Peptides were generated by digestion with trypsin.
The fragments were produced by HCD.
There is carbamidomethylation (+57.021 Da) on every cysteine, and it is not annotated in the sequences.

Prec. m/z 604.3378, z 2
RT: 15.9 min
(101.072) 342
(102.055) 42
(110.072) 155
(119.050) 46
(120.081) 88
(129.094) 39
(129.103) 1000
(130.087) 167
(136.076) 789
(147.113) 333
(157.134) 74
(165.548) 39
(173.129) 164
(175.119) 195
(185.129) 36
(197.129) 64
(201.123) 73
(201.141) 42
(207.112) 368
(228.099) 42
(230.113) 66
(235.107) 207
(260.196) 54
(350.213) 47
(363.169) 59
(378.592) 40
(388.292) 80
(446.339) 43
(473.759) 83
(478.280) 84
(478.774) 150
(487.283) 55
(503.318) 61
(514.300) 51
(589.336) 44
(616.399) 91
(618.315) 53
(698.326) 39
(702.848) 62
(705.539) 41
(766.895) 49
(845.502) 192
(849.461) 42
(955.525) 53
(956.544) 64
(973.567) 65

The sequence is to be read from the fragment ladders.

For the precursor at m/z 604.3378 in charge state 2+, the neutral mass is 1206.661 Da.

y ladder, read from the C-terminal end, beginning with water plus a proton (19.018):
y1 147.113: +128.095 = K
y2 260.196: +113.083 = L/I
y3 388.292: +128.096 = K
y4 503.318: +115.026 = D
y5 616.399: +113.081 = L/I
y7 845.502: +229.103 = perhaps Q + T (order unknown)
y8 973.567: +128.065 = Q
Interval from the last y ion to the full peptide (MH+): 234.10 = perhaps A + Y, or F + S, or H + P (order unknown)

Series: b; read from: N-terminus; start: a proton (1.007):
b2 235.107: +234.100 = perhaps A + Y, or F + S, or H + P (order unknown)
b3 363.169: +128.062 = Q

Partial sequence: (234.100 Da)Q(229.103 Da)LDKLK. L = Leu or Ile.

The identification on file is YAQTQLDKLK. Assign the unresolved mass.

YA weighs 234.100, for the gap of 234.100.
TQ weighs 229.106, for the gap of 229.103.
Whole peptide: calculated 1206.661 Da, measured 1206.661.

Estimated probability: 0.99
Assigned peaks:
Imm-Q: 101.072
y1-H2O: 129.103
y1-NH3: 130.087
Imm-Y: 136.076
y1: 147.113
a2: 207.112
int QT: 230.113
b2: 235.107
y2: 260.196
b3: 363.169
y3: 388.292
y8-H2O(2+): 478.280
y8-NH3(2+): 478.774
y8(2+): 487.283
y4: 503.318
y9-NH3(2+): 514.300
y5: 616.399
y7: 845.502
y8-NH3: 956.544
y8: 973.567